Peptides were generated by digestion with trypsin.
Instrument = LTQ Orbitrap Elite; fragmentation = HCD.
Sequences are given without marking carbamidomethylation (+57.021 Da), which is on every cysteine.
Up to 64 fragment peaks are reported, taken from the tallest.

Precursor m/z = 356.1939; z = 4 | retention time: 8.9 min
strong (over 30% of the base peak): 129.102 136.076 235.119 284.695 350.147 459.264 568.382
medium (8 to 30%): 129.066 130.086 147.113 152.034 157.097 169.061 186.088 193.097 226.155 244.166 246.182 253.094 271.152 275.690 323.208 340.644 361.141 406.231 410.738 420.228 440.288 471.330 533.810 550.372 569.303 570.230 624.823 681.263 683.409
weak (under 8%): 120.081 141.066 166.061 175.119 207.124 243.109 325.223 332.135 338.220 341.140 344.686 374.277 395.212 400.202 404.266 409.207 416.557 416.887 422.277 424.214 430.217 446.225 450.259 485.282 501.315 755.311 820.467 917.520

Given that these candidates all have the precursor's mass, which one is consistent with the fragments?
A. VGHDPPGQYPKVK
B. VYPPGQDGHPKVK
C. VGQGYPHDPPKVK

Answer: C
b and y ions matched to peaks: 5 for A, 4 for B and 13 for C.

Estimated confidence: firm, 99%
Peak assignments: 129.102 -> a_2, 130.086 -> y_1-NH3, 136.076 -> immonium Y, 147.113 -> y_1, 157.097 -> b_2, 186.088 -> internal GQ, 207.124 -> internal PH-CO, 226.155 -> internal PK, 235.119 -> internal PH, 243.109 -> internal GQG, 246.182 -> y_2, 253.094 -> internal HD, 284.695 -> y_5 2+, 323.208 -> internal PPK, 325.223 -> internal PKV, 350.147 -> internal PHD, 374.277 -> y_3, 410.738 -> y_7 2+, 422.277 -> internal PPKV, 450.259 -> y_8-H2O 2+, 459.264 -> y_8 2+, 471.330 -> y_4, 568.382 -> y_5, 569.303 -> y_10 2+, 624.823 -> y_11-NH3 2+, 683.409 -> y_6, 820.467 -> y_7, 917.520 -> y_8